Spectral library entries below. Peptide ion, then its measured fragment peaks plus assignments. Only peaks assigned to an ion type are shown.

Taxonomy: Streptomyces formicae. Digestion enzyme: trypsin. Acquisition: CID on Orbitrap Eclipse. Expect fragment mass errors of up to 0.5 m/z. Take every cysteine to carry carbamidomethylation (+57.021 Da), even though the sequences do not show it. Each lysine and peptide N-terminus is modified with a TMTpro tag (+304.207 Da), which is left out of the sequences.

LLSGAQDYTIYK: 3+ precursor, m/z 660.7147
peak 675.45 1.000 = b_4
peak 614.39 0.971 = y_2
peak 674.80 0.386 = b_10-H2O 2+
peak 451.33 0.383 = y_1
peak 765.84 0.272 = b_11 2+
peak 627.80 0.207 = b_9 2+
peak 684.30 0.196 = b_10 2+
peak 727.45 0.096 = y_3
peak 452.29 0.075 = y_1 iso1
peak 576.78 0.058 = b_8 2+
peak 531.41 0.048 = b_2
peak 989.59 0.036 = b_7
peak 828.51 0.031 = y_4
peak 990.56 0.026 = b_7 iso1
peak 746.43 0.026 = b_5
ID confidence: 0.99

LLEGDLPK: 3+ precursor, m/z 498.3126
peak 274.64 1.000 = y_2 2+
peak 548.35 0.922 = y_2
peak 473.27 0.661 = b_6 2+
peak 549.33 0.394 = y_2 iso1
peak 945.55 0.293 = b_6
peak 832.53 0.277 = b_5
peak 451.30 0.153 = y_1
peak 416.73 0.078 = b_5 2+
peak 452.24 0.036 = y_1 iso1
ID confidence: 0.95

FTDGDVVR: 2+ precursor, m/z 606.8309
peak 545.31 1.000 = y_5
peak 668.34 0.958 = b_3
peak 840.39 0.780 = b_5
peak 373.21 0.676 = y_3
peak 597.87 0.576 = prec-H2O 2+
peak 1038.54 0.230 = b_7
peak 939.48 0.183 = b_6
peak 761.28 0.174 = y_7
peak 762.47 0.100 = y_7 iso1
peak 841.38 0.087 = b_5 iso1
ID confidence: 0.95

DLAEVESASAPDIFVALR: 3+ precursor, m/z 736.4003
peak 630.51 1.000 = b_10-H2O 2+
peak 930.58 0.859 = y_8
peak 594.95 0.427 = b_9-H2O 2+
peak 931.61 0.296 = y_8 iso1
peak 1088.63 0.184 = y_10
peak 603.90 0.151 = b_9 2+
peak 1001.57 0.134 = y_9
peak 481.22 0.095 = b_6 2+
peak 1089.65 0.091 = y_10 iso1
peak 615.33 0.086 = y_12-NH3 2+ or y_12-H2O 2+
peak 639.31 0.061 = b_10 2+
peak 604.50 0.055 = b_3
peak 961.44 0.051 = b_6
peak 718.40 0.050 = y_6
peak 832.43 0.046 = b_5
peak 1002.55 0.044 = y_9 iso1
peak 1017.02 0.038 = b_17 2+
peak 960.50 0.033 = b_16 2+
peak 801.92 0.033 = b_13 2+
peak 701.39 0.027 = y_6-NH3
peak 1277.64 0.026 = b_10
peak 875.51 0.026 = b_14 2+
peak 580.35 0.022 = y_11 2+
peak 962.45 0.020 = b_6 iso1
peak 1159.71 0.019 = y_11
peak 458.35 0.018 = y_4
ID confidence: 0.99